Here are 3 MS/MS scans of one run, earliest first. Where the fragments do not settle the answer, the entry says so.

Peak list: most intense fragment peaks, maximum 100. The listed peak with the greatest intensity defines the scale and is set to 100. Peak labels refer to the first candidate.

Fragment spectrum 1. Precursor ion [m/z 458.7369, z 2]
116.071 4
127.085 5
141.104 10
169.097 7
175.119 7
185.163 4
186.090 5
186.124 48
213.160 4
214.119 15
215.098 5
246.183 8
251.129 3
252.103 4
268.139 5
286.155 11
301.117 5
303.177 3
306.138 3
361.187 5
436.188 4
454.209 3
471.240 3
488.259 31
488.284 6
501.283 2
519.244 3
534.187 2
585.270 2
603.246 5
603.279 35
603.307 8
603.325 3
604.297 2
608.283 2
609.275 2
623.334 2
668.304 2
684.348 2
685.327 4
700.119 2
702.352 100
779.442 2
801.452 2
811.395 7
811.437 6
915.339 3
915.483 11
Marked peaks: -
First choice: not identified

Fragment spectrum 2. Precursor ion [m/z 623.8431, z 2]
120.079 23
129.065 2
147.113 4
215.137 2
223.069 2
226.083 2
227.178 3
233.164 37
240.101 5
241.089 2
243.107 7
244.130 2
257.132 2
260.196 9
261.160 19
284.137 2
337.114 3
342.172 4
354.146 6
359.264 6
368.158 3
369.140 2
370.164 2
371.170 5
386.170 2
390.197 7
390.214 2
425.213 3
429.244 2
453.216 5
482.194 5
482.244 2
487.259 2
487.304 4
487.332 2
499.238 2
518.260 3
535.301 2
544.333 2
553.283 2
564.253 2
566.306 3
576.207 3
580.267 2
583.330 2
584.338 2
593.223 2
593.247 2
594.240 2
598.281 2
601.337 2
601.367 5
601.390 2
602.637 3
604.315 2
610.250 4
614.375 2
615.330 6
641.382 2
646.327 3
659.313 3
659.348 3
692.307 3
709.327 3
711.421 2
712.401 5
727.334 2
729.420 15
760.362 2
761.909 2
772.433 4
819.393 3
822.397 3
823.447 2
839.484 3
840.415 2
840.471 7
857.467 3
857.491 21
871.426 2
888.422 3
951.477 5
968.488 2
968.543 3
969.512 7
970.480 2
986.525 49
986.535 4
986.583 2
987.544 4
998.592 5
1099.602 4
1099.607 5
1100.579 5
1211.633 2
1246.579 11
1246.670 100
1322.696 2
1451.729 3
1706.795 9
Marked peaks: -
First choice: no reliable match

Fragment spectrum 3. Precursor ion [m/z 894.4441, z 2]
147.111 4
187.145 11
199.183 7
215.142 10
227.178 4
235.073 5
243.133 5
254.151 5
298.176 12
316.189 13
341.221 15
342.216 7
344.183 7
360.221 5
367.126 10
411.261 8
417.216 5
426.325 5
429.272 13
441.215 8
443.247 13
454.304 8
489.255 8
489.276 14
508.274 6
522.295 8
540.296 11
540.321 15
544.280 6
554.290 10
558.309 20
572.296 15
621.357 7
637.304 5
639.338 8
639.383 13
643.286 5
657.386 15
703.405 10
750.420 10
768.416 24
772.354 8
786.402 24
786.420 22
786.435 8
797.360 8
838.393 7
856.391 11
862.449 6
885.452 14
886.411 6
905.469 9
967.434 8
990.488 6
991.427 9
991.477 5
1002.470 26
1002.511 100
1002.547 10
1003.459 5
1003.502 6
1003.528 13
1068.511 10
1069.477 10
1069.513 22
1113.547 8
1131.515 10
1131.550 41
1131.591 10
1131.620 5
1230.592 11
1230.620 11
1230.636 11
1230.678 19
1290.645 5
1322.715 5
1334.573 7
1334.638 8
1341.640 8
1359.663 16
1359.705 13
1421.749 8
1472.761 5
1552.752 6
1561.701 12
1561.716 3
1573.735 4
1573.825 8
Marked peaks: -
First choice: unknown

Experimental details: Conditions of this sample: organism: Mycobacterium bovis BCG; medium: Sauton medium; extract: SDS-PAGE gel band, in-gel trypsin digest. Digestion: trypsin. MS instrument: TripleTOF 5600.